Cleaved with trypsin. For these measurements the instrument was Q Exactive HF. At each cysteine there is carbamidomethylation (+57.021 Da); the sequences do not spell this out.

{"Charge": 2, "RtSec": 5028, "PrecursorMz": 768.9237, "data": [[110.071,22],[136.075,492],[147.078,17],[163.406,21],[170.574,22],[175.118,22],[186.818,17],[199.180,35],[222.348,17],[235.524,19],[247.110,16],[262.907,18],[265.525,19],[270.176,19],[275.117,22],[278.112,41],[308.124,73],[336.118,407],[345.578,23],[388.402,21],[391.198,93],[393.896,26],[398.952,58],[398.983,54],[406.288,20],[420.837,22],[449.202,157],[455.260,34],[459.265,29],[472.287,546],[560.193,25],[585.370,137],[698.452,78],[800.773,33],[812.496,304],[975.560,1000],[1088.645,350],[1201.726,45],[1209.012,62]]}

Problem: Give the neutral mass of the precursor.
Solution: Computed: 1535.833 Da. Method: (m/z − 1.00728) × 2.

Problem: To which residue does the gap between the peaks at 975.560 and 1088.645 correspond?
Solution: Gap: 113.085 | Match: leucine or isoleucine (L/I) | Residue mass: 113.084

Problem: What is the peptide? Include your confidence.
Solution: DGYLIYNLIPSIR
Conf.: 99%

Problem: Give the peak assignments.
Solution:
y8 975.56
y4 472.29
immonium Y 136.08
b3 336.12
y9 1088.65
y7 812.50
b4 449.20
y5 585.37
internal IYN 391.20
y6 698.45
a3 308.12
y10 1201.73
internal YN 278.11
y4-NH3 455.26
y1 175.12